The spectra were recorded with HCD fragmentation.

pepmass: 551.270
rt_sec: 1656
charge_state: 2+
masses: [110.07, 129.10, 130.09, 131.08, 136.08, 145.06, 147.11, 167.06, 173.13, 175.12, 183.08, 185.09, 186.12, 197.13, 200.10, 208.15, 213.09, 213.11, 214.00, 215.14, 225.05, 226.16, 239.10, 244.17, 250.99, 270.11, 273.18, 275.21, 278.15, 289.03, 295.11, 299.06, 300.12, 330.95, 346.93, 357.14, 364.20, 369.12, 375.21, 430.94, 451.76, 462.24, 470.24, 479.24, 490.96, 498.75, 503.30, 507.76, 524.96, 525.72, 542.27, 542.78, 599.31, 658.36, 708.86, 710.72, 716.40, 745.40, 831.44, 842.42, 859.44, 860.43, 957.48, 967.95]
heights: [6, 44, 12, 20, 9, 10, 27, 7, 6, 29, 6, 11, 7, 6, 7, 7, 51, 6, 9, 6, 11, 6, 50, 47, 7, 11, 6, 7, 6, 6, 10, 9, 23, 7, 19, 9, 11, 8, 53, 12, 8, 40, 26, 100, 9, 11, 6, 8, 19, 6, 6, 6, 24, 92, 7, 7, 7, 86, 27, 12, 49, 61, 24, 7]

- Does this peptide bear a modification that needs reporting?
  No modifications to list.

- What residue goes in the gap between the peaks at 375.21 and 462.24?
  It works out to 87.03, which fits serine (S) (residue mass 87.03).

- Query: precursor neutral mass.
  M = (m/z − 1.00728) × 2 = 1100.525 Da.

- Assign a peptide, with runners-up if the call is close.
  SGPDSPVSPMK
Reliability: 99%

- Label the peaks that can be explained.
  129.10,y1-18
130.09,y1-17
145.06,b2
147.11,y1
185.09,internal SP
197.13,internal PV
213.09,internal PD
270.11,internal GPD
278.15,y2
300.12,internal PDS
357.14,b4
364.20,y7-18(2+)
375.21,y3
462.24,y4
470.24,y9-18(2+)
479.24,y9(2+)
498.75,y10-18(2+)
507.76,y10(2+)
542.27,precursor-18(2+)
658.36,y6
745.40,y7
842.42,y8-18
860.43,y8
957.48,y9

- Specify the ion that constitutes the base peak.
  The ion at m/z 479.24 is y9(2+), corresponding to the last 9 residues (PDSPVSPMK), charge 2+.